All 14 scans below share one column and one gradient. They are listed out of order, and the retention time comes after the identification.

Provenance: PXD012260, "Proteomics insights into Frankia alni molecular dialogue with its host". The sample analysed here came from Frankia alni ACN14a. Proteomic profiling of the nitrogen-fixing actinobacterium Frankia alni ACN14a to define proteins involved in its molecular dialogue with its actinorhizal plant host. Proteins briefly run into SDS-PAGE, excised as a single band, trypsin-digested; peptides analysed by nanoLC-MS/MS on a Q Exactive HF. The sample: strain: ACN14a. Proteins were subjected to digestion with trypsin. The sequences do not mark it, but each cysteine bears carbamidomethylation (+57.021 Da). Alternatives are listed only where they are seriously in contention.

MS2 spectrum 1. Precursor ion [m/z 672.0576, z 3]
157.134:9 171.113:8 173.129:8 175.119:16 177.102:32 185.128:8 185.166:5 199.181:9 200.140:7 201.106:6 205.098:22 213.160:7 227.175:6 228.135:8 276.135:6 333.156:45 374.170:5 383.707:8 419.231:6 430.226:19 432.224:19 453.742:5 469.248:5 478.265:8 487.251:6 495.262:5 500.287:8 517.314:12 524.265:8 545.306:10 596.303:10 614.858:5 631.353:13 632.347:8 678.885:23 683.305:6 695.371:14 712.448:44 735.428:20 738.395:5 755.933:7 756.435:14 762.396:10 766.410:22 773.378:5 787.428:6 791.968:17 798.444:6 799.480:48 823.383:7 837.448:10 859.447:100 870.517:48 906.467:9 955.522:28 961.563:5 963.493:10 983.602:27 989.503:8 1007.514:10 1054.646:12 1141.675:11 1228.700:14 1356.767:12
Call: GFQVLIGASSALASPAGALRK
Reliability: high, 90%
Alternatives: n/a
Peak assignments:
- int. AL-CO, 157.134
- int. IG, 171.113
- a2, 177.102
- int. AL, 185.128
- int. VL-CO, 185.166
- int. LI-CO, 199.181
- y3-NH3++, 200.140
- b2, 205.098
- int. VL, 213.160
- int. LI, 227.175
- int. QV, 228.135
- int. FQ, 276.135
- b3, 333.156
- b4, 432.224
- a5, 517.314
- b5, 545.306
- y13++, 614.858
- y15++, 678.885
- y7, 712.448
- y16++, 735.428
- y17++, 791.968
- y8, 799.480
- y9, 870.517
- y10, 983.602
- y11, 1054.646
- y12, 1141.675
- y13, 1228.700
- y15, 1356.767
tR = 53.2 min

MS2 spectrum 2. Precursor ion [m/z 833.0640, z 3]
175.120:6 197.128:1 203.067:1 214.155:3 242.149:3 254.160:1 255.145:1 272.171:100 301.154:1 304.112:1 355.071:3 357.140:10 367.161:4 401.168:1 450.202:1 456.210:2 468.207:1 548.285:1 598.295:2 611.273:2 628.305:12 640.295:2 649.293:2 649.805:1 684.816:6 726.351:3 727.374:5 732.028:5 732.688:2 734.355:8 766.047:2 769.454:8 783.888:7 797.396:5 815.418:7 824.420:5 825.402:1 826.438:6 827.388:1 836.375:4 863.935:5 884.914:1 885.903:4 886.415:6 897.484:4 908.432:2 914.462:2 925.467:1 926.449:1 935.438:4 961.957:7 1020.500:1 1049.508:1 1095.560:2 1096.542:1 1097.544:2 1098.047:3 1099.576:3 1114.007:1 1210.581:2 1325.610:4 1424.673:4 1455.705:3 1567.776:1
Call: SDTPGPDTPGHTAAASHAVVPGSDPR
Reliability: very high, 99%
Alternatives: n/a
Peak assignments:
- y1, 175.120
- int. VP, 197.128
- b2, 203.067
- y2-H2O, 254.160
- y2-NH3, 255.145
- y2, 272.171
- int. AAAS, 301.154
- b3, 304.112
- int. PGSD, 357.140
- int. PGPD, 367.161
- b4, 401.168
- int. PGPDT, 468.207
- y6-NH3, 611.273
- y6, 628.305
- y7, 727.374
- y23+++, 732.028
- y17++, 815.418
- y8, 826.438
- prec-NH3+++, 827.388
- b18++, 836.375
- y18++, 863.935
- b19++, 885.903
- y9, 897.484
- y19++, 914.462
- b20-H2O++, 926.449
- b20++, 935.438
- y21++, 1020.500
- y23++, 1097.544
- y23++ isotope, 1098.047
tR = 24.1 min

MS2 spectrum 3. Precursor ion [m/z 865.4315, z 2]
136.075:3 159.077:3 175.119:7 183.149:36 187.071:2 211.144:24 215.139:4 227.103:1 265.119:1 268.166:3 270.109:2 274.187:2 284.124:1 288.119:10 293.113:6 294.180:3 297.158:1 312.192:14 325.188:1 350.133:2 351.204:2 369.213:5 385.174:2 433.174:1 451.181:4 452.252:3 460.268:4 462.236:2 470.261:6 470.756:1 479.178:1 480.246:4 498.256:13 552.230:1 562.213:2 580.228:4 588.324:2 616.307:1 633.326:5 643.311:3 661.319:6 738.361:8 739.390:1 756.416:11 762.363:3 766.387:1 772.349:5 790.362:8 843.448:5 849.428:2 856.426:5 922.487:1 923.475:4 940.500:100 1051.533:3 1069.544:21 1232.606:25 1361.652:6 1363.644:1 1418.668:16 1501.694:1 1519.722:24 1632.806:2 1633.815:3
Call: PLTGEYEPSPAQWVR
Reliability: very high, 99%
Alternatives: n/a
Peak assignments:
- immonium Y, 136.075
- int. TG, 159.077
- y1, 175.119
- a2, 183.149
- int. GE, 187.071
- b2, 211.144
- int. LT, 215.139
- int. EP, 227.103
- int. EY-CO, 265.119
- int. TGE-H2O, 270.109
- y2, 274.187
- int. TGE, 288.119
- int. EY, 293.113
- b3-H2O, 294.180
- int. PAQ, 297.158
- b3, 312.192
- int. GEY, 350.133
- b4-H2O, 351.204
- b4, 369.213
- int. TGEY, 451.181
- y3, 460.268
- y8-NH3++, 462.236
- a5, 470.261
- y8++, 470.756
- int. GEYE, 479.178
- b5-H2O, 480.246
- b5, 498.256
- y4, 588.324
- a6, 633.326
- b6-H2O, 643.311
- b6, 661.319
- y6-NH3, 739.390
- y6, 756.416
- a7, 762.363
- b7-H2O, 772.349
- b7, 790.362
- y7, 843.448
- prec-H2O++, 856.426
- y8-H2O, 922.487
- y8-NH3, 923.475
- y8, 940.500
- y9-H2O, 1051.533
- y9, 1069.544
- y10, 1232.606
- y11, 1361.652
- y12, 1418.668
- y13, 1519.722
- y14, 1632.806
- y14 isotope, 1633.815
tR = 49.0 min

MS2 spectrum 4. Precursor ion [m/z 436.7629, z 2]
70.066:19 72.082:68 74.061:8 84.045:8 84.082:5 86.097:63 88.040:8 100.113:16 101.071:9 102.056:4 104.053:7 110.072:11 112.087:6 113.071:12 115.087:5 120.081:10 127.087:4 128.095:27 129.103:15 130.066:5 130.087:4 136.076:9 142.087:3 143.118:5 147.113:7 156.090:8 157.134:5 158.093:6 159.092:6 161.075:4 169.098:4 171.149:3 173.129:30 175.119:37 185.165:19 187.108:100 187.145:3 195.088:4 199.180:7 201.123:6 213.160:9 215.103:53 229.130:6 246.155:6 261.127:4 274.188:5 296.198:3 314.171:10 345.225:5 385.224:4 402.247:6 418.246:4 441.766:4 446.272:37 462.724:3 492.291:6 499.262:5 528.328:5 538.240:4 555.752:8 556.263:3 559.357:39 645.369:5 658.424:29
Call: DVVLTVAR
Reliability: very high, 99%
Alternatives: n/a
Peak assignments:
- immonium V, 72.082
- immonium T, 74.061
- immonium L/I, 86.097
- a1, 88.040
- immonium R-NH3, 112.087
- y1-NH3, 158.093
- int. TV-CO, 173.129
- y1, 175.119
- int. VL-CO, 185.165
- a2, 187.108
- int. TV, 201.123
- int. VL, 213.160
- b2, 215.103
- y2-NH3, 229.130
- y2, 246.155
- b3, 314.171
- y3, 345.225
- y4, 446.272
- y5, 559.357
- y6, 658.424
tR = 36.6 min

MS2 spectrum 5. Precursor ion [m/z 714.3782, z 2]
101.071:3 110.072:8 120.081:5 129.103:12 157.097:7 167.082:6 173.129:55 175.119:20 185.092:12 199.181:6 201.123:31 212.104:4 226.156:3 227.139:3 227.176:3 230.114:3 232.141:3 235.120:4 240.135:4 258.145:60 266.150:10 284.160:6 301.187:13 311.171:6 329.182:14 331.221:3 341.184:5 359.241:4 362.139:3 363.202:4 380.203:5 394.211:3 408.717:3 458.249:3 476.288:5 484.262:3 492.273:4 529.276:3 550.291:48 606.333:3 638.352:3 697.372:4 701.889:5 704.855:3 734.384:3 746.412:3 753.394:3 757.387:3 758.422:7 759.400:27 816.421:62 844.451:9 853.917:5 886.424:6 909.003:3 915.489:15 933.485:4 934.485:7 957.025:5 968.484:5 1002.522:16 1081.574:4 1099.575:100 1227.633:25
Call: TVGAPSVGPGELTSR
Reliability: very high, 99%
Alternatives: n/a
Peak assignments:
- int. VG-CO, 129.103
- int. VG, 157.097
- int. PS-H2O, 167.082
- a2, 173.129
- y1, 175.119
- int. PS, 185.092
- b2, 201.123
- int. GPG, 212.104
- b3-H2O, 240.135
- b3, 258.145
- int. PSV-H2O, 266.150
- int. PSV, 284.160
- a4, 301.187
- b4-H2O, 311.171
- b4, 329.182
- int. PSVG, 341.184
- y3, 363.202
- y7++, 380.203
- y8++, 408.717
- y9++, 458.249
- y11++, 550.291
- y7, 759.400
- y8, 816.421
- y9, 915.489
- y10, 1002.522
- y11-H2O, 1081.574
- y11, 1099.575
- y13, 1227.633
tR = 35.9 min

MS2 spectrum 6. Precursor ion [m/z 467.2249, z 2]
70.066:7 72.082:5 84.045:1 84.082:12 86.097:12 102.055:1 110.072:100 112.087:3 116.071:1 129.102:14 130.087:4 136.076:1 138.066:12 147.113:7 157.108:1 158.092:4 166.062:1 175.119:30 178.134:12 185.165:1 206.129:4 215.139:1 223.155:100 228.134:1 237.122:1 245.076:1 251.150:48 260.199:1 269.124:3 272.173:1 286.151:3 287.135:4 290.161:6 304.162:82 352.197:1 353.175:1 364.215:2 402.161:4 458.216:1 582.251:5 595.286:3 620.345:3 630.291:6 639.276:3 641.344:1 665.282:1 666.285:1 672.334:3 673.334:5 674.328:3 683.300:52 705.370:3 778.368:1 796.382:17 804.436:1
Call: HITYDER
Reliability: very high, 99%
Alternatives: n/a
Peak assignments:
- immonium E-H2O, 84.045
- immonium L/I, 86.097
- immonium E, 102.055
- immonium H, 110.072
- immonium R-NH3, 112.087
- immonium Y, 136.076
- y1-H2O, 157.108
- y1-NH3, 158.092
- y1, 175.119
- int. IT, 215.139
- a2, 223.155
- int. DE, 245.076
- b2, 251.150
- y2-H2O, 286.151
- y2-NH3, 287.135
- y2, 304.162
- b3, 352.197
- y3-NH3, 402.161
- prec-H2O++, 458.216
- y4, 582.251
- b5, 630.291
- y5, 683.300
- y6-H2O, 778.368
- y6, 796.382
tR = 11.7 min

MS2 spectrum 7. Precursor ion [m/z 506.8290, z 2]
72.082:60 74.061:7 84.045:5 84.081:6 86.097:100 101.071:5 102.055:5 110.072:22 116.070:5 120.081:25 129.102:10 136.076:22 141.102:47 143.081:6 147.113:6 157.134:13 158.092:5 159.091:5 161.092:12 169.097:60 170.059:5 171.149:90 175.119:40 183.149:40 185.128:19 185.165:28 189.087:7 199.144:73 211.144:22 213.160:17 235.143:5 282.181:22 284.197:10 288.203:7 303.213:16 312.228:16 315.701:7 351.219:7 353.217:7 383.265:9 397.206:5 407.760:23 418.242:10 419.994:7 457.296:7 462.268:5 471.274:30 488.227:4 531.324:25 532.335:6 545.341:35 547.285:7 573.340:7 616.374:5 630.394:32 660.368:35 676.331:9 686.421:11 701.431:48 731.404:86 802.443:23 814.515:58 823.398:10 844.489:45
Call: VVLAVLDRK
Reliability: very high, 99%
Alternatives: n/a
Peak assignments:
- immonium V, 72.082
- immonium K-NH3, 84.081
- immonium L/I, 86.097
- y1-H2O, 129.102
- y1, 147.113
- int. LA-CO, 157.134
- a2, 171.149
- int. LA, 185.128
- int. VL-CO, 185.165
- b2, 199.144
- int. VL, 213.160
- int. VLA, 284.197
- y2, 303.213
- b3, 312.228
- y5++, 315.701
- y6++, 351.219
- b4, 383.265
- y7++, 407.760
- y3, 418.242
- y8++, 457.296
- y4, 531.324
- y5, 630.394
- y6, 701.431
- y7, 814.515
Probably mixed in: APLADGTLVR, 2+, precursor 506.79. Ions: b2 169.097, y1 175.119, b3 282.181, b4 353.217, y5 545.341, y6 660.368, y7 731.404, y8 844.489
tR = 33.6 min

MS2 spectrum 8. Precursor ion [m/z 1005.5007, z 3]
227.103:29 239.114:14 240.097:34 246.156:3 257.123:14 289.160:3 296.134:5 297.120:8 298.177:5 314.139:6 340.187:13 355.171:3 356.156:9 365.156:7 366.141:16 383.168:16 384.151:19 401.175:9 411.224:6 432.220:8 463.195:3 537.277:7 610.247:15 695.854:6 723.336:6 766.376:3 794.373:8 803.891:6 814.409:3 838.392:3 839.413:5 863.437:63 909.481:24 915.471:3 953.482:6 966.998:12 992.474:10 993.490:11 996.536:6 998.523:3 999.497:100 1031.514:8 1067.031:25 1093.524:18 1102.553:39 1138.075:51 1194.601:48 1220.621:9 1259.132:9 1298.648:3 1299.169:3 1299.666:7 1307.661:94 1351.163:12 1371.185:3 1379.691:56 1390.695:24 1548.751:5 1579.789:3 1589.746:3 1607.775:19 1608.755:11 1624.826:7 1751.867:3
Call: QQGSPELAAAEDRLSAPVTTEPTQFTGGR
Reliability: very high, 99%
Alternatives: n/a
Peak assignments:
- int. PE, 227.103
- b2-H2O, 239.114
- b2-NH3, 240.097
- b2, 257.123
- y3, 289.160
- b3-H2O, 296.134
- b3-NH3, 297.120
- int. PVT, 298.177
- int. PEL, 340.187
- b4-H2O, 383.168
- b4-NH3, 384.151
- b4, 401.175
- int. PELA, 411.224
- y8++, 432.220
- y5, 537.277
- b6-NH3, 610.247
- y13++, 695.854
- b7-NH3, 723.336
- y7, 766.376
- b8-NH3, 794.373
- b16-H2O++, 803.891
- y8, 863.437
- y17++, 909.481
- b10, 953.482
- y18++, 966.998
- y9, 992.474
- prec-H2O+++, 999.497
- y19++, 1031.514
- y20++, 1067.031
- y10, 1093.524
- y21++, 1102.553
- y22++, 1138.075
- y23++, 1194.601
- y24++, 1259.132
- y25-H2O++, 1298.648
- y25-NH3++, 1299.169
- y25-NH3++ isotope, 1299.666
- y25++, 1307.661
- y26++, 1351.163
- y27-NH3++, 1371.185
- y27++, 1379.691
- y13, 1390.695
- y15, 1548.751
- b16-NH3, 1607.775
tR = 47.7 min

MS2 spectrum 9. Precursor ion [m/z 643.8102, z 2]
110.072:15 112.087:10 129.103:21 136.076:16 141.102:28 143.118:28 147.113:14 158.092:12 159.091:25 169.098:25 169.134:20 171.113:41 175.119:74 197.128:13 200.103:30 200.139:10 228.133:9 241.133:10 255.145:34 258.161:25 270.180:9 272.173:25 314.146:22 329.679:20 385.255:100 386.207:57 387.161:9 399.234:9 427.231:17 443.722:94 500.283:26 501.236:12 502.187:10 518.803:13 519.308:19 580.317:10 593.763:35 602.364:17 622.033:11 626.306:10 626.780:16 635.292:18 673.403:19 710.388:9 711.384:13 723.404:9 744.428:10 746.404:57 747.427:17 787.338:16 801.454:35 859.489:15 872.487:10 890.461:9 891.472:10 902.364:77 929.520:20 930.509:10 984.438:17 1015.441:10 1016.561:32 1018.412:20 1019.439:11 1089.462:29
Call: WVDDRDDLPR
Reliability: very high, 99%
Alternatives: n/a
Peak assignments:
- immonium R-NH3, 112.087
- y1-NH3, 158.092
- immonium W, 159.091
- y1, 175.119
- y2-NH3, 255.145
- a2, 258.161
- y2, 272.173
- y3, 385.255
- y6++, 386.207
- int. DDR, 387.161
- y7++, 443.722
- y4, 500.283
- y8++, 501.236
- int. DDRD, 502.187
- prec-NH3++, 635.292
- b6, 787.338
- b7, 902.364
- y8-NH3, 984.438
- b8, 1015.441
Probably mixed in: AVVSGAGAAGVAVTR, 2+, precursor 643.37. Ions: b2 171.113, b3 270.180, y6 602.364, y7 673.403, y9 801.454, y11 929.520
tR = 29.8 min

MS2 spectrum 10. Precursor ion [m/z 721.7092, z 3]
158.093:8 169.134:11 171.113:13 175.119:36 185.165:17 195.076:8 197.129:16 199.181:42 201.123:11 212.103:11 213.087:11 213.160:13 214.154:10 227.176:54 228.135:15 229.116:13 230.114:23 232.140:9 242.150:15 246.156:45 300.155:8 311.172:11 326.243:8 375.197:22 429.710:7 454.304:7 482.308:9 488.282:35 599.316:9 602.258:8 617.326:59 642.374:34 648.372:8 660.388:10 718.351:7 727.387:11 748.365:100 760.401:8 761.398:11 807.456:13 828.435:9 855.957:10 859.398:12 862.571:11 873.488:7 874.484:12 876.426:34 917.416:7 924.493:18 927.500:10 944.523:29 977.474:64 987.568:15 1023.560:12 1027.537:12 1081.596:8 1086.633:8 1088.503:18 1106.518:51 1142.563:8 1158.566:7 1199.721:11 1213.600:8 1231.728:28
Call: LLVQTFANGLETQMELEAR
Reliability: very high, 99%
Alternatives: n/a
Peak assignments:
- y1-NH3, 158.093
- int. GL, 171.113
- y1, 175.119
- int. LV-CO, 185.165
- a2, 199.181
- int. QT-H2O, 212.103
- int. LV, 213.160
- b2, 227.176
- int. VQ, 228.135
- int. QT, 230.114
- y2, 246.156
- int. GLE, 300.155
- b3, 326.243
- y3, 375.197
- y7-H2O++, 429.710
- b4, 454.304
- y4, 488.282
- y5-H2O, 599.316
- y5, 617.326
- y6, 748.365
- y7-NH3, 859.398
- y7, 876.426
- b9-NH3, 927.500
- b9, 944.523
- y8, 977.474
- y9-H2O, 1088.503
- y9, 1106.518
tR = 58.0 min

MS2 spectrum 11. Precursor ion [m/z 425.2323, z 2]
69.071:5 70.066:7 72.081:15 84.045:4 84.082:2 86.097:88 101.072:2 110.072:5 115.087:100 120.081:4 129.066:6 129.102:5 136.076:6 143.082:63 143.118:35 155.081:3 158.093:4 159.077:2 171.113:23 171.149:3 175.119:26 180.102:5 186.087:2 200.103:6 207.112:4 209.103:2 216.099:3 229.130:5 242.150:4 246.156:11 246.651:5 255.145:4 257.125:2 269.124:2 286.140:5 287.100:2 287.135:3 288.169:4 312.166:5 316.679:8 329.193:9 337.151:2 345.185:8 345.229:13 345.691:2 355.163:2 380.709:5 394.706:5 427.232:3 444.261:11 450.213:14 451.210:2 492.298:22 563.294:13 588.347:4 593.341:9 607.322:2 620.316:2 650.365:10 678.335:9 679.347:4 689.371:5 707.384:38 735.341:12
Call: AAGGTFVAR
Reliability: very high, 99%
Alternatives: n/a
Peak assignments:
- immonium V, 72.081
- int. AG-CO, 101.072
- a2, 115.087
- immonium F, 120.081
- int. AG, 129.066
- b2, 143.082
- y1-NH3, 158.093
- int. GT, 159.077
- y1, 175.119
- int. AGG, 186.087
- b3, 200.103
- int. GGT, 216.099
- y2-NH3, 229.130
- y2, 246.156
- y4++, 246.651
- b4, 257.125
- int. AGGT, 287.135
- y5-H2O++, 288.169
- y6-H2O++, 316.679
- y3, 345.229
- y8-H2O++, 380.709
- y4, 492.298
- y5, 593.341
- y6, 650.365
- y7-H2O, 689.371
- y7, 707.384
Probably mixed in: IGDAYGPR, 2+, precursor 424.72. Ions: b2 171.113, b3 286.140, y3 329.193, y5 563.294, y7 735.341
tR = 20.1 min

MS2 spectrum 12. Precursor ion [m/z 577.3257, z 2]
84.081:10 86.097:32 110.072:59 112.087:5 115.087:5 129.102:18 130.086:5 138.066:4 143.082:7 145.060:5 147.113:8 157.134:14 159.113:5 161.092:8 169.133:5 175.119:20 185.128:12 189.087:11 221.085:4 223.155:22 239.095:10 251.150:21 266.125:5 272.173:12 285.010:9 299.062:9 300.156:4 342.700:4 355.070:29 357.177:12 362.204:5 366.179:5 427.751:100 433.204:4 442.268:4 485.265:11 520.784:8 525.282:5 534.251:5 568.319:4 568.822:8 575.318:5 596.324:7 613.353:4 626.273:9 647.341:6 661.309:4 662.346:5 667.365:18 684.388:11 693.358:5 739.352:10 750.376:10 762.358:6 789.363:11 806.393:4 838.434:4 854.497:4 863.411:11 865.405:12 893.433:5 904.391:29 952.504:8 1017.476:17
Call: LADGIAANRPR
Reliability: very high, 99%
Alternatives: n/a
Peak assignments:
- immonium L/I, 86.097
- immonium R-NH3, 112.087
- int. AA-CO, 115.087
- int. AA, 143.082
- a2, 157.134
- y1, 175.119
- b2, 185.128
- y2, 272.173
- b3, 300.156
- y6++, 342.700
- b4, 357.177
- y8++, 427.751
- y9++, 485.265
- y10++, 520.784
- prec-H2O++, 568.319
- y5-NH3, 596.324
- y5, 613.353
- y6-NH3, 667.365
- y6, 684.388
- y8, 854.497
- y9-NH3, 952.504
Probably mixed in: TSVDGPAYGSAK, 2+, precursor 576.78. Ions: y1 147.113, b2 189.087, y4 362.204, y7 693.358, y8 750.376, y9 865.405
tR = 18.8 min

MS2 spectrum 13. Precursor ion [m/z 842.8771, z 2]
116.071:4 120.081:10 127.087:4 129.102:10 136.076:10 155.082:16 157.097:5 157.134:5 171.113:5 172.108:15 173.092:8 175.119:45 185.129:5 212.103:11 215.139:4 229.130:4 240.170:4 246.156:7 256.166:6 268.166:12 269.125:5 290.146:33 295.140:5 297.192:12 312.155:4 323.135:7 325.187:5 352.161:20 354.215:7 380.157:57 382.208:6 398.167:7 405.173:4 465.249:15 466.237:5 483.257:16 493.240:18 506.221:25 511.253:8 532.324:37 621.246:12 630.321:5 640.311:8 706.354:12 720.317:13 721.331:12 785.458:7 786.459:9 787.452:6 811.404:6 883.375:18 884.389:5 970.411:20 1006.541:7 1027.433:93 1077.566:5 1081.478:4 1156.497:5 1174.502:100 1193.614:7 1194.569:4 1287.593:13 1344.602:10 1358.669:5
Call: EGGPGLFGSYVDTDDR
Reliability: very high, 99%
Alternatives: n/a
Peak assignments:
- immonium F, 120.081
- int. GP-CO, 127.087
- immonium Y, 136.076
- int. GP, 155.082
- int. GL, 171.113
- y1, 175.119
- int. GGP, 212.103
- int. PGL, 268.166
- int. GGPG, 269.125
- y2, 290.146
- b4-H2O, 323.135
- int. GPGL, 325.187
- b5-H2O, 380.157
- b5, 398.167
- y3, 405.173
- a6, 483.257
- b6-H2O, 493.240
- y4, 506.221
- b6, 511.253
- y5, 621.246
- b7-H2O, 640.311
- y6, 720.317
- y13++, 721.331
- y7, 883.375
- y8, 970.411
- y9, 1027.433
- y10-H2O, 1156.497
- y10, 1174.502
- y11, 1287.593
- y12, 1344.602
tR = 51.5 min

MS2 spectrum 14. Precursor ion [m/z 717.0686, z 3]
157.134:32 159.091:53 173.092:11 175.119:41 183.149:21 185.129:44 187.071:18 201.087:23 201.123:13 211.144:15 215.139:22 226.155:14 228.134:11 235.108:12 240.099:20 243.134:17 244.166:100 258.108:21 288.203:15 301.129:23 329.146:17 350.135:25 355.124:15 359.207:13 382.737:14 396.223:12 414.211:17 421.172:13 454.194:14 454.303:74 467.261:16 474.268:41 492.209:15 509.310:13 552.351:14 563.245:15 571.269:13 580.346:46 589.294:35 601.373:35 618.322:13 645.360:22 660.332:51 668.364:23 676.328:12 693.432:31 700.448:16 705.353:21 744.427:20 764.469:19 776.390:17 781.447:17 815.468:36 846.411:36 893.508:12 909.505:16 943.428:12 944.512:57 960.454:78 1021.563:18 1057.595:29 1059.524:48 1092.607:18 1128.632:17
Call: IAAGGPILAEQAIEDVFPLPK
Reliability: very high, 99%
Alternatives: n/a
Peak assignments:
- a2, 157.134
- b2, 185.129
- y2-H2O, 226.155
- y2, 244.166
- int. AEQ, 329.146
- y4, 454.303
- b6, 467.261
- a7, 552.351
- b7, 580.346
- y5, 601.373
- b8, 693.432
- y6, 700.448
- b9, 764.469
- y7, 815.468
- b10, 893.508
- y8, 944.512
- b11, 1021.563
- y9, 1057.595
- b12, 1092.607
- y10, 1128.632
Probably mixed in: ADYAAALWNIVNWADVAER, 3+, precursor 716.69. Ions: y1 175.119, b2 187.071, b3 350.135, b4 421.172, y4 474.268, b5 492.209, b6 563.245, y5 589.294, y6 660.332, b7 676.328, y7 846.411, y8 960.454, y9 1059.524
tR = 60.2 min